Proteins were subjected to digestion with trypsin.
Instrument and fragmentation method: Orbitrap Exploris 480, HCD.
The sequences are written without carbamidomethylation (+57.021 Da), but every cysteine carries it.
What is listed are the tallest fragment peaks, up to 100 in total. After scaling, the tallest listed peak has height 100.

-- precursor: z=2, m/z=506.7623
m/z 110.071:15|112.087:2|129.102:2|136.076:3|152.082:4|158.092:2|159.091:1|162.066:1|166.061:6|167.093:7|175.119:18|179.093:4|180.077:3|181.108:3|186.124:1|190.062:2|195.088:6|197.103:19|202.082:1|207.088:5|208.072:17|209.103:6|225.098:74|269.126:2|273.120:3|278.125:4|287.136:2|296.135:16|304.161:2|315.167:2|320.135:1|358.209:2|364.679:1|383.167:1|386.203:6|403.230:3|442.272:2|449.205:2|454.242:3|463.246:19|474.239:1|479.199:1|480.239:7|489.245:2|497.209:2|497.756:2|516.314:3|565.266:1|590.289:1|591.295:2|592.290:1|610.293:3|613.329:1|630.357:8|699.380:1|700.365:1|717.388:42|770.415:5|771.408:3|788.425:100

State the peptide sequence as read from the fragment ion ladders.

Given a precursor m/z of 506.7623 and a charge of 2+, the neutral mass equals 1011.510 Da.

y series, C-terminal end first, starting from the mass of water plus a proton (19.018):
y1 175.119: +156.101 = R
y2 304.161: +129.042 = E
y3 403.230: +99.069 = V
y4 516.314: +113.084 = L/I
y5 630.357: +114.043 = N
y6 717.388: +87.031 = S
y7 788.425: +71.037 = A
Intact peptide (MH+) less the final y ion: 224.09 = possibly H + S (order not shown)

b series, read from the N-terminus, starting from a proton (1.007):
b2 225.098: +224.091 = possibly H + S (order not shown)
b3 296.135: +71.037 = A
b4 383.167: +87.032 = S
b5 497.209: +114.042 = N
b6 610.293: +113.084 = L/I
Whole peptide (MH+, less water) minus the last b ion: 384.21 = a gap (residues unknown)

Result: (224.091 Da)ASNLVER, incomplete where a mass is shown. L = Leu or Ile.

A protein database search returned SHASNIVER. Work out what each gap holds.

The gap of 224.091 is SH, calculated 224.091.
Peptide mass: 1011.510 Da (calculated).

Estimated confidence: almost certain
Fragment annotation:
| m/z | ion |
|---|---|
| 175.12 | y(1) |
| 304.16 | y(2) |
| 403.23 | y(3) |
| 516.31 | y(4) |
| 630.36 | y(5) |
| 717.39 | y(6) |
| 788.43 | y(7) |
| 463.25 | y(8)++ |
| 225.10 | b(2) |
| 296.14 | b(3) |
| 383.17 | b(4) |
| 497.21 | b(5) |
| 610.29 | b(6) |
| 158.09 | y(1)-NH3 |
| 287.14 | y(2)-NH3 |
| 386.20 | y(3)-NH3 |
| 613.33 | y(5)-NH3 |
| 699.38 | y(6)-H2O |
| 700.37 | y(6)-NH3 |
| 770.42 | y(7)-H2O |
| 454.24 | y(8)-H2O++ |
| 207.09 | b(2)-H2O |
| 278.13 | b(3)-H2O |
| 479.20 | b(5)-H2O |
| 197.10 | a(2) |
| 497.76 | p-H2O++ |
| 181.11 | internal HA-CO |
| 202.08 | internal SN |
| 209.10 | internal HA |
| 273.12 | internal ASN |
| 315.17 | internal SNI |
| 110.07 | Imm-H |
| 112.09 | Imm-R-NH3 |